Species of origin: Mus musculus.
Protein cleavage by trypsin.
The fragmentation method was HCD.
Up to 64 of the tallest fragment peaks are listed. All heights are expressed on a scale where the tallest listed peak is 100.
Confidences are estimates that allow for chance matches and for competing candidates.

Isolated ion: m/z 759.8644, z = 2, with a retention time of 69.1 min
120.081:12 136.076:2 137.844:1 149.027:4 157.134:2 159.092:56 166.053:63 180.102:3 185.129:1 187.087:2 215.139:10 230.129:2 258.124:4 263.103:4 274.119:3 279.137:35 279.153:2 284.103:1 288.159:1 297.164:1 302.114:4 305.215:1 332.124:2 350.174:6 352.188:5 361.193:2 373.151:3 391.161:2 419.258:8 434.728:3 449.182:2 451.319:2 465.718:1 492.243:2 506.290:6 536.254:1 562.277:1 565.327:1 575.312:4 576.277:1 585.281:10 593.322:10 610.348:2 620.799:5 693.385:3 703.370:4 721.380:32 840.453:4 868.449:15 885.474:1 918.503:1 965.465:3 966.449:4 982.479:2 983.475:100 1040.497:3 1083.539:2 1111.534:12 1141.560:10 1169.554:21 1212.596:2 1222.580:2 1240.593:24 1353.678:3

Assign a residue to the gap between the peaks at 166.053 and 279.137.
The peaks are 113.084 apart, matching leucine or isoleucine (L/I) with residue mass 113.084.

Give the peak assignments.
166.053 -> y(1) +M[Oxidation] | 279.137 -> y(2) +L | 350.174 -> y(3) +A | 536.254 -> y(4) +W | 419.258 -> b(1) +[TMTpro]-N | 506.290 -> b(2) +S | 593.322 -> b(3) +S | 721.380 -> b(4) +Q | 868.449 -> b(5) +F | 983.475 -> b(6) +D | 1169.554 -> b(7) +W | 1240.593 -> b(8) +A | 1353.678 -> b(9) +L | 215.139 -> y(2)-CH4SO | 575.312 -> b(3)-H2O | 703.370 -> b(4)-H2O | 965.465 -> b(6)-H2O | 966.449 -> b(6)-NH3 | 1222.580 -> b(8)-H2O | 565.327 -> a(3) | 693.385 -> a(4) | 840.453 -> a(5) | 1141.560 -> a(7) | 1212.596 -> a(8) | 157.134 -> int(AL-CO) | 185.129 -> int(AL) | 230.129 -> int(WA-CO) | 258.124 -> int(WA) | 263.103 -> int(FD) | 274.119 -> int(DW-CO) | 302.114 -> int(DW) | 373.151 -> int(DWA) | 391.161 -> int(QFD) | 449.182 -> int(FDW) | 120.081 -> imm. F | 159.092 -> imm. W | 305.215 -> tag ion

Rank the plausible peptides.
[TMTpro]-NSSQFDWALM[Oxidation], 99%